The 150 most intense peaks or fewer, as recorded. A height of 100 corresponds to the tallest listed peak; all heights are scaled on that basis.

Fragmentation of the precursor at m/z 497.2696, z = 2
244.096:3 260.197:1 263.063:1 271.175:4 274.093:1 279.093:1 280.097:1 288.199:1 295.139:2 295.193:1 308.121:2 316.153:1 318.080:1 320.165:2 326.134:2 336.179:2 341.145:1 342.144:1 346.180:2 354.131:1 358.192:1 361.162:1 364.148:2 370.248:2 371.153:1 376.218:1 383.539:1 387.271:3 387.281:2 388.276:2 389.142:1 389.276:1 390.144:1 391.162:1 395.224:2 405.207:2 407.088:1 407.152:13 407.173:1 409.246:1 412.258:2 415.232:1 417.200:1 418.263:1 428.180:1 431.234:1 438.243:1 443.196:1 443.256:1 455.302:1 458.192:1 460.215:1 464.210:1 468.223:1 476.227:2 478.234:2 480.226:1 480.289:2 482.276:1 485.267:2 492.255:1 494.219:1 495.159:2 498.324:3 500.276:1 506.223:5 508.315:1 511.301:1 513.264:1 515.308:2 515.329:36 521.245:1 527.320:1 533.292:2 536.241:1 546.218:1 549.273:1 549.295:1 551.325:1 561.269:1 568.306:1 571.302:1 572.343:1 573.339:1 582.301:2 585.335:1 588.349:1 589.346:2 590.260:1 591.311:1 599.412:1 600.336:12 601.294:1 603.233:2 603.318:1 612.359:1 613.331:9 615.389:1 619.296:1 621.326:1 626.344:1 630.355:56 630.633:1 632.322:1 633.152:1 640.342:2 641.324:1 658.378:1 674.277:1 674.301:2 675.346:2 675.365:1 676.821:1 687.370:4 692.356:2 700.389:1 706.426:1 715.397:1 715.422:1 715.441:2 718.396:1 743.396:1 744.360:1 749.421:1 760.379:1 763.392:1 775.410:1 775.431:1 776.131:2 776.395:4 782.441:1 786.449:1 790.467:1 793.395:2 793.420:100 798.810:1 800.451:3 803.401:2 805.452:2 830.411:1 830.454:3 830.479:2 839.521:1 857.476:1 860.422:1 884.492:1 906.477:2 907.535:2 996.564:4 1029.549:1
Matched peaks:
y2: 288.199
y3: 387.271
y4: 515.329
y5: 630.355
y6: 793.420
y2-NH3: 271.175
y3-NH3: 370.248
y5-NH3: 613.331
y6-H2O: 775.410
y6-NH3: 776.395
int YDQ: 407.152
int YDQV: 506.223
Top hit: SLYDQVIR (confidence 0.99)
Modified residues: none
Elemental formula: C44H72N12O14
Calculated mass: 992.5291 Da
Mass error: -4.5 ppm
Intensity explained: 54%
Bonds covered: 5 of 7
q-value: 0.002
From protein: Nuclear envelope protein ndc1 (cut11, O13961)
Position in protein: 451-458
Measured neutral mass: 992.525 Da
Order not fixed by the main ion series: S1-L2, I7-R8

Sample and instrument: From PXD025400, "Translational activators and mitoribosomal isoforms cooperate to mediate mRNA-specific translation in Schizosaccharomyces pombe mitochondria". The sample material stems from Schizosaccharomyces pombe 927. Recorded for this sample: material: mitochondria; extract: anti-cMyc immunoprecipitate. Protein digestion was performed with trypsin. Tandem mass spectra were obtained on timsTOF Pro.